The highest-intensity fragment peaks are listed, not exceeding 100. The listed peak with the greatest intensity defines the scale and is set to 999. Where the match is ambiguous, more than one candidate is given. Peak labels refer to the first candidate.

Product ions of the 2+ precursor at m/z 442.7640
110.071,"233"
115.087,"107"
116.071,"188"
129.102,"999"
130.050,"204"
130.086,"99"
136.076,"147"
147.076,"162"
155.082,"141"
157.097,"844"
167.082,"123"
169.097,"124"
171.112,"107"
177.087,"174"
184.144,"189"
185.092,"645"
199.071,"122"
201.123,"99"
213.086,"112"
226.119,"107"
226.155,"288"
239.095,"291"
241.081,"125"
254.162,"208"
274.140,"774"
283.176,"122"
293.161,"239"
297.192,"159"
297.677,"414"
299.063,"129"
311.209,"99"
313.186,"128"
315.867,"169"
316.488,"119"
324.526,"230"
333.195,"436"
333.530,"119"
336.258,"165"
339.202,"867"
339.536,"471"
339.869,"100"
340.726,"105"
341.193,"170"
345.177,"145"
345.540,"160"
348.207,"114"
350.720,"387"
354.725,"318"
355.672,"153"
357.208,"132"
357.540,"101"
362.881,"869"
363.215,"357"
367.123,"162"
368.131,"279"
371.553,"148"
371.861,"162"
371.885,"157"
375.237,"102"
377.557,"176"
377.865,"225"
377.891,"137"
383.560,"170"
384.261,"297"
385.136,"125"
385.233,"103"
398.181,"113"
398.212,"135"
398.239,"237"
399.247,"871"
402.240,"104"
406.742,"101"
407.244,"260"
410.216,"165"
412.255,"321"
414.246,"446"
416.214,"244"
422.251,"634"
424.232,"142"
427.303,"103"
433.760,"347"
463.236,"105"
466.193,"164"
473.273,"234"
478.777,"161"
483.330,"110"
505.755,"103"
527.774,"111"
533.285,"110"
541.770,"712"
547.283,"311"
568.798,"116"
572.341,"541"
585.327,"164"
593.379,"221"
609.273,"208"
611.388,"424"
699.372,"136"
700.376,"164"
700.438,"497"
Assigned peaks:
a(2): 157.10
b(2)-H2O: 167.08
y(2): 177.09
b(2): 185.09
y(3): 274.14
b(6)-H2O++: 297.19
b(3): 313.19
y(4): 345.18
y(7)++: 350.72
b(7)++: 354.73
a(4): 384.26
b(8)++: 398.24
y(8)++: 399.25
b(4): 412.26
internal KVKA: 427.30
precursor-H2O++: 433.76
y(5): 473.27
y(6): 572.34
b(6)-H2O: 593.38
b(6): 611.39
y(7): 700.44
Hits: {"SPKVKAPSA": "high"}
Modified residues: none
Formula: C39H69N11O12
Monoisotopic mass: 883.5127 Da
Precursor mass error: +0.8 ppm
Matched intensity: 32%
Backbone bonds with an ion: 8 of 8
Species: Homo sapiens
Precursor neutral mass: 883.513 Da
Stretches of unproven order: none

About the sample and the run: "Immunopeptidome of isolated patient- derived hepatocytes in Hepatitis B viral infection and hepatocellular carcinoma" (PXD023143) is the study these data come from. Sample: Homo sapiens. The sample: extract: HLA-I bound peptides (immunoprecipitation). Data were acquired on peptides that had not been treated with a protease. The peptide ions were fragmented by HCD; the mass spectrometer was Orbitrap Fusion Lumos.